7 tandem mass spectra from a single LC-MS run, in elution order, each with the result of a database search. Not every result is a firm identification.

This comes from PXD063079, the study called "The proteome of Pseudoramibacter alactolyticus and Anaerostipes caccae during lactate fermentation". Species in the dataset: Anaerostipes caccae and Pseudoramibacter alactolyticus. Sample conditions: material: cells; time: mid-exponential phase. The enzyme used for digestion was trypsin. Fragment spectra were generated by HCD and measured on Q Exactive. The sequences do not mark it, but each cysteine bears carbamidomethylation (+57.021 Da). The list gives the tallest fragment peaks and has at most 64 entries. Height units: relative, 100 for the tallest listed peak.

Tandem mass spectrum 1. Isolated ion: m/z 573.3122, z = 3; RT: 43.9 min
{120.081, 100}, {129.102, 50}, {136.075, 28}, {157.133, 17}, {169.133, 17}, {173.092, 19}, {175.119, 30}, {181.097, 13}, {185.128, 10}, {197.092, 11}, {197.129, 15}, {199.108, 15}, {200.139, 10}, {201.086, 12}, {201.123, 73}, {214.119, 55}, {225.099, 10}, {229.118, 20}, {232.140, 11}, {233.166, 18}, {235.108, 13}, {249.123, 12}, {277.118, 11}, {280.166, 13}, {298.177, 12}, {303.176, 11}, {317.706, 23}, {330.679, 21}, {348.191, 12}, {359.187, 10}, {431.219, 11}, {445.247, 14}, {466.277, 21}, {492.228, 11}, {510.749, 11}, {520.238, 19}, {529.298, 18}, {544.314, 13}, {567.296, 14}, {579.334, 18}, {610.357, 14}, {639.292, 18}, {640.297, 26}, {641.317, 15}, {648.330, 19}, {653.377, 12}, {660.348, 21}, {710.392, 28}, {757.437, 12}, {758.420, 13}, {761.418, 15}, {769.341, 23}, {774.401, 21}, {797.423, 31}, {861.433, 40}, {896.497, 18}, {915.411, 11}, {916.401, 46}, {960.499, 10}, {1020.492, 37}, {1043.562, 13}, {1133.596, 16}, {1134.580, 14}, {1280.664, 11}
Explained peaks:
175.119  y1
232.140  y2
303.176  y3
660.348  y6
330.679  y6^2+
359.187  y7^2+
774.401  y8
861.433  y9
431.219  y9^2+
960.499  y10
214.119  b2
610.357  b6
757.437  b7
653.377  y7-CH4SO
710.392  y8-CH4SO
797.423  y9-CH4SO
896.497  y10-CH4SO
1043.562  y11-CH4SO
197.092  b2-NH3
567.296  precursor-NH3^3+
280.166  int. VPT-H2O
298.177  int. VPT
348.191  int. TVF
445.247  int. PTVF
544.314  int. PTVFV
120.081  imm(F)
Proposed peptide: VNVPTVFVSGGPM(+15.99)LAGR picked at isotope +1 (very likely)
Bond coverage: 10 of 16 | Observed mass: 1716.915 Da (M+1 peak)

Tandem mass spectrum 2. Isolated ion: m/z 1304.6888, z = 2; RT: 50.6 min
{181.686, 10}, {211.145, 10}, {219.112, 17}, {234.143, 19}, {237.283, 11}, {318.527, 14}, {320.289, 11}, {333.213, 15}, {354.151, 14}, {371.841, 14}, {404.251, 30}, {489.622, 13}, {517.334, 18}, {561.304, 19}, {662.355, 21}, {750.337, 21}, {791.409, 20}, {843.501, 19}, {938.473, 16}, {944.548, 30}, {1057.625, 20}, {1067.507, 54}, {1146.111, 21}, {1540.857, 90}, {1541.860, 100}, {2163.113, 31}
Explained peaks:
234.143  y2
333.213  y3
404.251  y4
517.334  y5
843.501  y9
944.548  y10
1057.625  y11
1540.857  y16
219.112  b2
561.304  b5
662.355  b6
791.409  b7
938.473  b8
1067.507  b9
211.145  int. PL
1541.860  y16 iso1
Proposed peptide: FAVKDTEFEPLSADLTGPTAIAVSK picked at isotope +1 (near certain)
Bond coverage: 13 of 24 | Observed mass: 2607.363 Da (M+1 peak)

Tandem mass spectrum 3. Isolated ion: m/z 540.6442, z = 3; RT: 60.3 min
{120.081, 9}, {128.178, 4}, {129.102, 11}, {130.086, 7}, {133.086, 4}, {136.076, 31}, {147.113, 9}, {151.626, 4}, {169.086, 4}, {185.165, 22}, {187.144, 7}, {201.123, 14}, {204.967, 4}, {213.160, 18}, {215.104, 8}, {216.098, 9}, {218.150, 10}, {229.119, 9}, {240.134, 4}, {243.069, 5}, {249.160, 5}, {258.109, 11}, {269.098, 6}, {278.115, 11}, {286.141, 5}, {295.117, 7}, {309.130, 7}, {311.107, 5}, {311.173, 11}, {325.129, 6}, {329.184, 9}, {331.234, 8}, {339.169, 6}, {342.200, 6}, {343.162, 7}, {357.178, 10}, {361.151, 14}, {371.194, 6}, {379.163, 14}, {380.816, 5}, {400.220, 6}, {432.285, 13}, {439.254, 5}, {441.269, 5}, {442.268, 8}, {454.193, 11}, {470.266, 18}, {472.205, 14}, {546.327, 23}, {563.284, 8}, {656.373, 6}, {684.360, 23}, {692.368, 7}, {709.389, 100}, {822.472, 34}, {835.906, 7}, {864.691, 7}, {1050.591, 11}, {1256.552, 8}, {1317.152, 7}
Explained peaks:
147.113  y1
218.150  y2
331.234  y3
432.285  y4
546.327  y5
709.389  y6
822.472  y7
1050.591  y9
213.160  b2
342.200  b3
470.266  b5
684.360  b7
129.102  y1-H2O
130.086  y1-NH3
201.123  y2-NH3
692.368  y6-NH3
185.165  a2
442.268  a5
215.104  int. VD
216.098  int. NT
229.119  int. VE
258.109  int. EGA
278.115  int. YN
286.141  int. VEG
311.173  int. NTL-H2O
329.184  int. NTL
343.162  int. GAVD
357.178  int. VEGA
361.151  int. YNT-H2O
379.163  int. YNT
400.220  int. NTLA
441.269  int. VDII
136.076  imm(Y)
Proposed peptide: LVEGAVDIIYNTLAK picked at isotope +1 (near certain)
Bond coverage: 12 of 14 | Observed mass: 1618.911 Da (M+1 peak)

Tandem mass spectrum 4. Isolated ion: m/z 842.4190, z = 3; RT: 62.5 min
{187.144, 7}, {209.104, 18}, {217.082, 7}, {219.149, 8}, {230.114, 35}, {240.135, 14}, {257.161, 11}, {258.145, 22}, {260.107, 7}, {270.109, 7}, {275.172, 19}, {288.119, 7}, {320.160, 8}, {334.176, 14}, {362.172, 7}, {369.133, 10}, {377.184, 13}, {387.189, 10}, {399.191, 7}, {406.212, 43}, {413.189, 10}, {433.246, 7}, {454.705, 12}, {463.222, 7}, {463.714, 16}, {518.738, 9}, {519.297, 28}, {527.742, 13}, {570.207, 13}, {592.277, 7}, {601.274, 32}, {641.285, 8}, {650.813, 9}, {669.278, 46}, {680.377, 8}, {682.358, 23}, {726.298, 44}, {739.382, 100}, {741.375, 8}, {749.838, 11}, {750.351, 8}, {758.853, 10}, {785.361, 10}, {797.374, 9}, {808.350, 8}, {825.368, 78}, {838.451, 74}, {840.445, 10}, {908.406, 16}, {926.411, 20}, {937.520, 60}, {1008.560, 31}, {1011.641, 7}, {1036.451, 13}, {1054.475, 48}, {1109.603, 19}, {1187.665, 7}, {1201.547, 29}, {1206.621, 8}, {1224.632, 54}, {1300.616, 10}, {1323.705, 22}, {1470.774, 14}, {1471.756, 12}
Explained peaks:
275.172  y2
406.212  y3
519.297  y4
682.358  y5
739.382  y6
838.451  y7
937.520  y8
1008.560  y9
1109.603  y10
1224.632  y11
1323.705  y12
1470.774  y13
209.104  b2
369.133  b3
570.207  b5
669.278  b6
726.298  b7
825.368  b8
413.189  b8^2+
926.411  b9
463.714  b9^2+
1054.475  b10
527.742  b10^2+
1201.547  b11
601.274  b11^2+
1300.616  b12
650.813  b12^2+
758.853  b14^2+
257.161  y2-H2O
258.145  y2-NH3
1206.621  y11-H2O
808.350  b8-NH3
908.406  b9-H2O
454.705  b9-H2O^2+
1036.451  b10-H2O
518.738  b10-H2O^2+
592.277  b11-H2O^2+
749.838  b14-H2O^2+
785.361  b15-H2O^2+
641.285  a6
797.374  a8
217.082  int. DT
230.114  int. TQ
260.107  int. MQ
270.109  int. DTA-H2O
288.119  int. DTA
320.160  int. VGY
334.176  int. GYL
362.172  int. FVD
377.184  int. TQF
387.189  int. VDTA
433.246  int. VGYL
463.222  int. FVDT
Proposed peptide: AHCSNVGVTQFVDTAVVGYLMQK picked at isotope +1 (near certain)
Bond coverage: 19 of 22 | Observed mass: 2524.235 Da (M+1 peak)

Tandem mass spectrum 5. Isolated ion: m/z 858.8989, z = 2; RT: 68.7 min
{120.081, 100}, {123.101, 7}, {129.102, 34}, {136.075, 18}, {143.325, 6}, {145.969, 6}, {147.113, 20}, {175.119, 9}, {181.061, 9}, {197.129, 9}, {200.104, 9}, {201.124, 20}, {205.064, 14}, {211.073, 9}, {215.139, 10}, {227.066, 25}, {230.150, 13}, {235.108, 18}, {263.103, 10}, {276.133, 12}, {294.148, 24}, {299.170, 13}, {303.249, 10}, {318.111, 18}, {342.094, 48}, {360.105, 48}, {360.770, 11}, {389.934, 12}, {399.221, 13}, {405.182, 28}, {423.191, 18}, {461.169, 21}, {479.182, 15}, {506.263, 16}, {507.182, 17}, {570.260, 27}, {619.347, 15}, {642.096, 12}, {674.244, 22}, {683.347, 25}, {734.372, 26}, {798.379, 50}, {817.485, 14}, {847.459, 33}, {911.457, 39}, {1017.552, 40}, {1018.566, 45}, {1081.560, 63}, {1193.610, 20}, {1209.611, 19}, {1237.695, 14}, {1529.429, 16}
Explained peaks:
147.113  y1
294.148  y2
423.191  y3
570.260  y4
683.347  y5
798.379  y6
911.457  y7
1081.560  y9
1209.611  y10
360.105  b3
129.102  y1-H2O
230.150  y2-CH4SO
405.182  y3-H2O
506.263  y4-CH4SO
619.347  y5-CH4SO
734.372  y6-CH4SO
847.459  y7-CH4SO
227.066  b2-H2O
342.094  b3-H2O
674.244  b6-H2O
235.108  int. DF-CO
263.103  int. DF
276.133  int. FQ
299.170  int. QGI
399.221  int. GIID
120.081  imm(F)
Proposed peptide: EDDFQGIIDLFEM(+15.99)K picked at isotope +1 (near certain)
Bond coverage: 10 of 13 | Observed mass: 1715.783 Da (M+1 peak)

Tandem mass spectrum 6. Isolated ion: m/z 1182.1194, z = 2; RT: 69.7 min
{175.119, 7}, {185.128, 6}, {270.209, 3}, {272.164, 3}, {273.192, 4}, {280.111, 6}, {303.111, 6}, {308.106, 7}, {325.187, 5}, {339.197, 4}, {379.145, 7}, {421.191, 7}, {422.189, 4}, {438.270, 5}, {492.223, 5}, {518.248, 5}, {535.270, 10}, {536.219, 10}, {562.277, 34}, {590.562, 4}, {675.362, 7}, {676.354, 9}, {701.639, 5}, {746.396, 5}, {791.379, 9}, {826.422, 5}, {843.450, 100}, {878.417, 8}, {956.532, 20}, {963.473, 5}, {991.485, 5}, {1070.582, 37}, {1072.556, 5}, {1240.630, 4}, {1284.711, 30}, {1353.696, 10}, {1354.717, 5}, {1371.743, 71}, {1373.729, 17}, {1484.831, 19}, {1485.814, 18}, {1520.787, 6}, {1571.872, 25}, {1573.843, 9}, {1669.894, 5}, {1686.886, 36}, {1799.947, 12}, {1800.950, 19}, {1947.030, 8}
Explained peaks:
175.119  y1
562.277  y5
675.362  y6
746.396  y7
843.450  y8
956.532  y9
1070.582  y10
1284.711  y12
1371.743  y13
1484.831  y14
1571.872  y15
1686.886  y16
1799.947  y17
1947.030  y18
185.128  b2
676.354  b6
791.379  b7
878.417  b8
991.485  b9
1800.950  b17
826.422  y8-NH3
1354.717  y13-NH3
1669.894  b16-H2O
280.111  int. CF-CO
303.111  int. AAC
308.106  int. CF
325.187  int. NLP
379.145  int. ACF
421.191  int. CFL
438.270  int. LNLP
536.219  int. CFLD
Proposed peptide: LAACFLDSLSTLNLPAIGCGIR picked at isotope +1 (near certain)
Bond coverage: 15 of 21 | Observed mass: 2362.224 Da (M+1 peak)

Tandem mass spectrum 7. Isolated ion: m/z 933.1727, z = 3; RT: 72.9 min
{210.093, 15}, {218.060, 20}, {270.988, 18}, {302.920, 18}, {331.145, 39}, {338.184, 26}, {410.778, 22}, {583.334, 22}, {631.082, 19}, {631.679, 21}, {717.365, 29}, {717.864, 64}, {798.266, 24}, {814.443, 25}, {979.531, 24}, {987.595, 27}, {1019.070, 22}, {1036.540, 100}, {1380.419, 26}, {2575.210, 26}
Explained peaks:
338.184  y2
979.531  y8
1036.540  y9
218.060  b2
331.145  b3
717.365  b14^2+
717.864  b14^2+ iso1
Proposed peptide: CGIIGFTGKLEAADILVGGLTQLEYR picked at isotope +3 (toss-up)
Observed mass: 2796.496 Da (M+3 peak)